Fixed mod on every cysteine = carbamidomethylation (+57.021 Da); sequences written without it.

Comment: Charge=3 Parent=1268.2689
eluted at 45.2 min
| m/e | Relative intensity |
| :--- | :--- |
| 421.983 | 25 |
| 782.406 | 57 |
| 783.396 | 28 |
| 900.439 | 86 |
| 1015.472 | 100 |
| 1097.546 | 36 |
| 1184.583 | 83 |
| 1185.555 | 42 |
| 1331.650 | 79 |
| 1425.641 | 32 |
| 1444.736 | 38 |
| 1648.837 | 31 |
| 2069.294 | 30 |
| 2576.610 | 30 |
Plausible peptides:
1) DKGGSNDLIDPMSINIENGWSDIFSSDISQGTYVK, tentative
Neutral mass: 3801.785 Da
Peak identities:
mz,ion
782.41,y7
1097.55,y10
1184.58,y11
1331.65,y12
1444.74,y13
900.44,b9
1015.47,b10

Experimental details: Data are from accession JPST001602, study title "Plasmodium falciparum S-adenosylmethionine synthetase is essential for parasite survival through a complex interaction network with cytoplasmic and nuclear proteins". Sample conditions: organism: Plasmodium falciparum; strain: NF54; extract: streptavidin pull-down of biotinylated proteins; method: nanoLC-MS/MS Orbitrap Exploris 480 DDA positive mode. Enzyme: trypsin. Fragmentation mode: HCD.